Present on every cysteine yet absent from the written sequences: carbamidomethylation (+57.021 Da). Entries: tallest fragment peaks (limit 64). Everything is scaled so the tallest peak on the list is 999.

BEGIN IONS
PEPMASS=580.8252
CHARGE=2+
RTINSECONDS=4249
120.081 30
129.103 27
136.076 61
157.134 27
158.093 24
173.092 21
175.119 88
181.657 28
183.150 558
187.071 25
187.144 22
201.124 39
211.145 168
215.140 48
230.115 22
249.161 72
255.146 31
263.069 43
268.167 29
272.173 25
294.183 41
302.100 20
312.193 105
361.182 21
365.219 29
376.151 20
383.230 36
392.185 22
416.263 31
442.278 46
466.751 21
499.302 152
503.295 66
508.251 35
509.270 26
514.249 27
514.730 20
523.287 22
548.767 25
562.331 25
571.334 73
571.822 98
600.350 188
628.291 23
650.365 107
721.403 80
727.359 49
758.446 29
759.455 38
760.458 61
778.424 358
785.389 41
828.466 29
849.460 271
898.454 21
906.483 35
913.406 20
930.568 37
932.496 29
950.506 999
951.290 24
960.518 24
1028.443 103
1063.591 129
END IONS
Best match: PITAGAFSAVAR
Chance of being right: 99%
Mods: none
Theoretical neutral mass: 1159.6350 Da
Cleavages seen: 9 of 11
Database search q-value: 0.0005
Residues the ladder does not order: A9-A11
Labelled peaks: 120.08 is imm. F, 158.09 is y1-NH3, 173.09 is internal TA, 175.12 is y1, 183.15 is a2, 187.14 is internal IT-CO, 211.15 is b2, 215.14 is internal IT, 230.12 is internal TAG, 294.18 is b3-H2O, 312.19 is b3, 365.22 is b4-H2O, 383.23 is b4, 416.26 is y4, 466.75 is y10-H2O++, 503.30 is y5, 571.82 is parent-H2O++, 650.37 is y6, 721.40 is y7, 778.42 is y8, 849.46 is y9, 932.50 is y10-H2O, 950.51 is y10, 1063.59 is y11

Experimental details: Sample species: Mycobacterium tuberculosis H37Rv. The peptides result from digestion with trypsin. Measurements were performed with Orbitrap Eclipse as the instrument.